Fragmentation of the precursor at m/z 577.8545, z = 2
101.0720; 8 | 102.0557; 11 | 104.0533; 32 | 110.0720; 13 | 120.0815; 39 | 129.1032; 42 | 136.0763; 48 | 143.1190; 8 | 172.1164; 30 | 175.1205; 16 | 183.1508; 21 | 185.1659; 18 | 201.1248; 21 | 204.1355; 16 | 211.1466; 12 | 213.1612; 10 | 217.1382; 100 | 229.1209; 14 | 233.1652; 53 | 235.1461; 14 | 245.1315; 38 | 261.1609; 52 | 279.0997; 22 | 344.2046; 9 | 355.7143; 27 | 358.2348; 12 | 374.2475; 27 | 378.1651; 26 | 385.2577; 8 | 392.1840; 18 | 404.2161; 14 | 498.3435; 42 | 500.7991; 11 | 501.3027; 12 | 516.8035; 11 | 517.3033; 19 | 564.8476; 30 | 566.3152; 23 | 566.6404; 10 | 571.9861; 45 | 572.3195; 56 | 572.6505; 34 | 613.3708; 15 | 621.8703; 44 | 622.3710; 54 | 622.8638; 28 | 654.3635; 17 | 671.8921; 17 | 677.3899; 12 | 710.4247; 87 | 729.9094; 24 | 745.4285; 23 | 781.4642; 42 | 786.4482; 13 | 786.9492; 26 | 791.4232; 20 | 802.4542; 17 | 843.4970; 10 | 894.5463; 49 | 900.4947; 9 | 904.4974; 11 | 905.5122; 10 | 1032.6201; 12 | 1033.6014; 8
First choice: LFLAPDIPLR
Confidence: 99%
PTMs: none | Formula: C56H91N13O13 | Theoretical neutral mass: 1153.6859 Da | Precursor error: +7.4 ppm | Bonds covered: 7 of 9 | Taxon: Acididesulfobacillus acetoxydans | Measured neutral mass: 1153.694 Da | Order not shown by the fragments: L1-F2, P8-L9
Peak labels:
120.08 immonium F
175.12 y1
233.17 a2
261.16 b2
355.71 y6++
374.25 b3
385.26 y3
498.34 y4
613.37 y5
710.42 y6
781.46 y7
894.55 y8
Likely co-fragmented peptide: MLVYDIISEPIKIHHLAEGK, 4+, precursor 577.32. Ions: y2 204.14, b2 245.13, b3 344.20, y4 404.22, y5 517.30, y6 654.36, y7 791.42

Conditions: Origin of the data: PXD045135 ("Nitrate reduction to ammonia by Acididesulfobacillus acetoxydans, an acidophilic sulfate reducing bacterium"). The sample was taken from Acididesulfobacillus acetoxydans. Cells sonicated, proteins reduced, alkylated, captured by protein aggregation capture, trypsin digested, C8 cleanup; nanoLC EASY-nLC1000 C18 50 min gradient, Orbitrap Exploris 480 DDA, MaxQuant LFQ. The peptides come from proteins digested with trypsin. These are HCD spectra acquired on Orbitrap Exploris 480.